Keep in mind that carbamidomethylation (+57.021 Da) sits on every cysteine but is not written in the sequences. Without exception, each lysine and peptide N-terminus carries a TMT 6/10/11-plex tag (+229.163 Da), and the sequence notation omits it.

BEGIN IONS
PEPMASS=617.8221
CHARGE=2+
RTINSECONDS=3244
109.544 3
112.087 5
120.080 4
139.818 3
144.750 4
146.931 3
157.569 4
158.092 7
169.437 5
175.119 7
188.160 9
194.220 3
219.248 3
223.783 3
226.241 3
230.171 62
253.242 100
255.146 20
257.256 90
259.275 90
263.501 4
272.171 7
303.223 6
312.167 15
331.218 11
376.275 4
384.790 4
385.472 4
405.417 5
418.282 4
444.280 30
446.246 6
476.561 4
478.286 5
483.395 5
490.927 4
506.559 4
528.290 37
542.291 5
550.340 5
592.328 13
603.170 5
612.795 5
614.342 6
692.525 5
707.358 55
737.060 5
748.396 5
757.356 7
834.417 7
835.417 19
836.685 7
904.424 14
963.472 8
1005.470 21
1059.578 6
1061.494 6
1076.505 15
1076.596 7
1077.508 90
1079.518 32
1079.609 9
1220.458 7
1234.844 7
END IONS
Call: TFNDQAGPR 0.99
Formula: C50[13C]4H84N15[15N]O17; Explained intensity: 32%; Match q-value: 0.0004; Protein's organism: Mytilus galloprovincialis; Precursor neutral mass: 1233.630 Da
Peak identities: 230.171 whole tag, 707.358 b(4), 528.290 y(5), 255.146 y(2)-NH3, 835.417 b(5), 312.167 y(3)-NH3, 904.424 y(8), 592.328 b(3), 331.218 b(1), 963.472 b(7), 175.119 y(1), 272.171 y(2), 158.092 y(1)-NH3, 757.356 y(7), 303.223 a(1), 478.286 b(2), 112.087 immonium R-NH3, 120.080 immonium F

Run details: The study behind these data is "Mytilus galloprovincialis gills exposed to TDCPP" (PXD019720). Sample origin: Mytilus galloprovincialis. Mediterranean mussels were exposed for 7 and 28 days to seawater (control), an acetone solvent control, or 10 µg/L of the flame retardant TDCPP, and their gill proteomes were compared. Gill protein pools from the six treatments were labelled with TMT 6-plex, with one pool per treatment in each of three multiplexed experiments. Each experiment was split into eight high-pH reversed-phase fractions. Sample conditions: run type: fraction series; material: gills; mixed conditions: control, solvent control (acetone) and TDCPP 10 µg/L at 7 and 28 days; extract: high pH reversed-phase peptide fraction; fraction: fraction 3. The digestion used trypsin. Instrument of acquisition: LTQ Orbitrap Elite.